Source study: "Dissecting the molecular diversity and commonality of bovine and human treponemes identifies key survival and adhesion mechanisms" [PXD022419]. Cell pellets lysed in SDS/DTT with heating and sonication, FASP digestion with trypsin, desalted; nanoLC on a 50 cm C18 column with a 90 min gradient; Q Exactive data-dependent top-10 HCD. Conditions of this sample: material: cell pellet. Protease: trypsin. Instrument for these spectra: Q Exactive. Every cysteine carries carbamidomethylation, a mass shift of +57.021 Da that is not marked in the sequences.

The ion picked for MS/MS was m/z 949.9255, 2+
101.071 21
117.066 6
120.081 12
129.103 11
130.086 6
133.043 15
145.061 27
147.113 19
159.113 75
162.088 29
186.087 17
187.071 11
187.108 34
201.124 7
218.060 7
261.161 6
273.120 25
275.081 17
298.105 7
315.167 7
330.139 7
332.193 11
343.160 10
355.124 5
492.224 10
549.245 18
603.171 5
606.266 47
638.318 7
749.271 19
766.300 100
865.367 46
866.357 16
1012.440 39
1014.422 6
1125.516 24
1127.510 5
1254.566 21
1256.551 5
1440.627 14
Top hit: SVSGQGEELFVCGGCNAK
Match confidence: 99%
PTMs: only the fixed ones; Chemical formula: C77H123N23O29S2; Calculated mass: 1897.8298 Da; Mass error: +3.5 ppm; Explained intensity: 88%; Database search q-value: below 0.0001; From protein: Selenide, water dikinase (selD, A0AA87NV01); Protein positions: 7-24; Neutral mass: 1897.836 Da; Residues whose order the peaks leave open: S1-V2, S3-Q5, G6-E7, N16-A17
Ion assignments:
| m/z | ion |
|---|---|
| 147.113 | y1 |
| 332.193 | y3 |
| 492.224 | y4 |
| 549.245 | y5 |
| 606.266 | y6 |
| 766.300 | y7 |
| 865.367 | y8 |
| 1012.440 | y9 |
| 1125.516 | y10 |
| 1254.566 | y11 |
| 1440.627 | y13 |
| 187.108 | b2 |
| 129.103 | y1-H2O |
| 130.086 | y1-NH3 |
| 201.124 | y2-NH3 |
| 315.167 | y3-NH3 |
| 749.271 | y7-NH3 |
| 159.113 | a2 |
| 117.066 | internal-SG-CO |
| 145.061 | internal-SG |
| 186.087 | internal-GQ |
| 187.071 | internal-GE |
| 218.060 | internal-CG |
| 261.161 | internal-LF |
| 273.120 | internal-SGQ |
| 275.081 | internal-CN |
| 330.139 | internal-SGQG |
| 101.071 | immonium Q |
| 120.081 | immonium F |
| 133.043 | immonium C(cam) |